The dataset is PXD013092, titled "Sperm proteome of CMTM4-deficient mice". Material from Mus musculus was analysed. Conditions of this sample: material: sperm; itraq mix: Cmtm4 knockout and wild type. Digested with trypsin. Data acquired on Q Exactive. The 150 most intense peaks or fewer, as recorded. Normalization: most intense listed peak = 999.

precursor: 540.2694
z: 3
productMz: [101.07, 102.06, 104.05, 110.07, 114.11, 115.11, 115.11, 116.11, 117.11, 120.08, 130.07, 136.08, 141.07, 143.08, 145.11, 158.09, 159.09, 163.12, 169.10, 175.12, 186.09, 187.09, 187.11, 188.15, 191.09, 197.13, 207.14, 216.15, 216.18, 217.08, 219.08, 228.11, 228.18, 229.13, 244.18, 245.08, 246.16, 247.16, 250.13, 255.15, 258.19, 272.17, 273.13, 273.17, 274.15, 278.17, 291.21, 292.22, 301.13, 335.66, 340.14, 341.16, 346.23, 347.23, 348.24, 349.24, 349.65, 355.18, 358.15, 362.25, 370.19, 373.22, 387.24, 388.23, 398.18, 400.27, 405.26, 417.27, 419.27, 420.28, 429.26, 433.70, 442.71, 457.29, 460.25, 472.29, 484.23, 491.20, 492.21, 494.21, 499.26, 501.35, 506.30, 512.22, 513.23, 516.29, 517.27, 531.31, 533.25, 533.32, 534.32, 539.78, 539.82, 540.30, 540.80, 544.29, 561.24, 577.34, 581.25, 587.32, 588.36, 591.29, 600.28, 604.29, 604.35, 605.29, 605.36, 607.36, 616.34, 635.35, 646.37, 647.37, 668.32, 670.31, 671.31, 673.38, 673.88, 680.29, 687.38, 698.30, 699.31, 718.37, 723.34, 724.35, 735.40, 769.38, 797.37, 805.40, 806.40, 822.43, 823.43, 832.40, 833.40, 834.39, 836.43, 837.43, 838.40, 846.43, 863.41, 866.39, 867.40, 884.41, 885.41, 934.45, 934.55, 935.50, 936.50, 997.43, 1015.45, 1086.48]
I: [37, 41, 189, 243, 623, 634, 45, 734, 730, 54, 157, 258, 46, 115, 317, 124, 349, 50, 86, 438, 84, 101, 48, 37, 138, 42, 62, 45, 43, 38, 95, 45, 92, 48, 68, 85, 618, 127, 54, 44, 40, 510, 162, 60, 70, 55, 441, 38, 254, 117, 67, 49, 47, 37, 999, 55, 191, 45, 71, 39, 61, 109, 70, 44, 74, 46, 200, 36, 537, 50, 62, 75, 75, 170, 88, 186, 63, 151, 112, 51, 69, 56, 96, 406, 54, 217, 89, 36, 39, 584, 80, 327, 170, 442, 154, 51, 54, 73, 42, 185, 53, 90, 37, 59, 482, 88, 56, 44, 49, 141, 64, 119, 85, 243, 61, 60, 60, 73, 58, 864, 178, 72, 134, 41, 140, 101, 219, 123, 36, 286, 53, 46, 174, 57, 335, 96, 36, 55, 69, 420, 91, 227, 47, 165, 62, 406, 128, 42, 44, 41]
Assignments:
291.21 y1 +K[iTRAQ4plex]
348.24 y2 +G
419.27 y3 +A
533.32 y4 +N
604.35 y5 +A
735.40 y6 +M
822.43 y7 +S
301.13 b2 +HY
358.15 b3 +G
512.22 b5 +PG
698.30 b6 +W
349.65 b6^2+
797.37 b7 +V
884.41 b8 +S
442.71 b8^2+
1015.45 b9 +M
1086.48 b10 +A
516.29 y4-NH3
587.32 y5-NH3
718.37 y6-NH3
805.40 y7-NH3
340.14 b3-H2O
494.21 b5-H2O
680.29 b6-H2O
866.39 b8-H2O
433.70 b8-H2O^2+
997.43 b9-H2O
273.13 a2
484.23 a5
670.31 a6
769.38 a7
158.09 int. AN-CO
169.10 int. VS-H2O
186.09 int. AN
187.11 int. VS
191.09 int. SM-CO
219.08 int. SM
341.16 int. PGW
398.18 int. GPGW
104.05 immonium M
110.07 immonium H
136.08 immonium Y
159.09 immonium W
145.11 intact tag
114.11 reporter
115.11 reporter
115.11 reporter
116.11 reporter
117.11 reporter
292.22 y1 isotope
349.24 y2 isotope
420.28 y3 isotope
513.23 b5 isotope
534.32 y4 isotope
605.36 y5 isotope
671.31 a6 isotope
699.31 b6 isotope
806.40 y7-NH3 isotope
823.43 y7 isotope
867.40 b8-H2O isotope
885.41 b8 isotope
Sequences that fit:
  HYGPGWVSMANAGK[iTRAQ4plex] (prob. 99%)
Modifications: an iTRAQ 4-plex tag on K14
Precursor error: +1.2 ppm
Bond coverage: 11 of 13
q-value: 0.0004
Protein: Peptidyl-prolyl cis-trans isomerase B (Ppib, P24369)
Measured neutral mass: 1617.786 Da